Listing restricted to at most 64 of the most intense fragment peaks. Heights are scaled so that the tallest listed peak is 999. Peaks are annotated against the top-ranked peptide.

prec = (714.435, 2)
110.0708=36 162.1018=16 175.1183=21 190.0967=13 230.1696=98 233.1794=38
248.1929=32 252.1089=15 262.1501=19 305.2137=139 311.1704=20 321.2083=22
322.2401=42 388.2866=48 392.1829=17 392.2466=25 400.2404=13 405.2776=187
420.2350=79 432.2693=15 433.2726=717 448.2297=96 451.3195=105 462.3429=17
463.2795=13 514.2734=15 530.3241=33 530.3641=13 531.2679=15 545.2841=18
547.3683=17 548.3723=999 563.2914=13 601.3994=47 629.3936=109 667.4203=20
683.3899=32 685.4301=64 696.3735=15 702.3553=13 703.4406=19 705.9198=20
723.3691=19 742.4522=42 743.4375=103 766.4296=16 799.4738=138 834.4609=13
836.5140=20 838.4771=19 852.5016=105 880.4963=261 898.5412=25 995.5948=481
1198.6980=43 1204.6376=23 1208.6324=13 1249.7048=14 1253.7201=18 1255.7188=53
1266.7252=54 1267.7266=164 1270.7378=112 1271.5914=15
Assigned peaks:
- 451.3195: y1
- 548.3723: y2
- 685.4301: y3
- 742.4522: y4
- 799.4738: y5
- 400.2404: y5++
- 898.5412: y6
- 995.5948: y7
- 433.2726: b1
- 530.3241: b2
- 629.3936: b3
- 743.4375: b5
- 880.4963: b6
- 530.3641: y2-H2O
- 667.4203: y3-H2O
- 405.2776: a1
- 601.3994: a3
- 852.5016: a6
- 705.9198: precursor-NH3++
- 252.1089: internal GGH
- 311.1704: internal PVGG
- 448.2297: internal PVGGH
- 545.2841: internal PVGGHP
- 110.0708: immonium H
- 305.2137: intact tag
ID: (tmtpro)-QPVGGHPK(tmtpro) (prob. 99%)
Modified residues: a TMTpro tag on the N-terminus and a TMTpro tag on K8; Share of listed intensity explained: 75%; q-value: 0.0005; Order not fixed by the main ion series: none

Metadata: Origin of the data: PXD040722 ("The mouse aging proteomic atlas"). The specimen is from Mus musculus. Recorded for this sample: strain: C57BL/6J; genotype: wild type; mixed in run: ages 6, 15, 24 and 30 months. Proteins were cut into peptides with trypsin. The measurements were made on Orbitrap Fusion Lumos.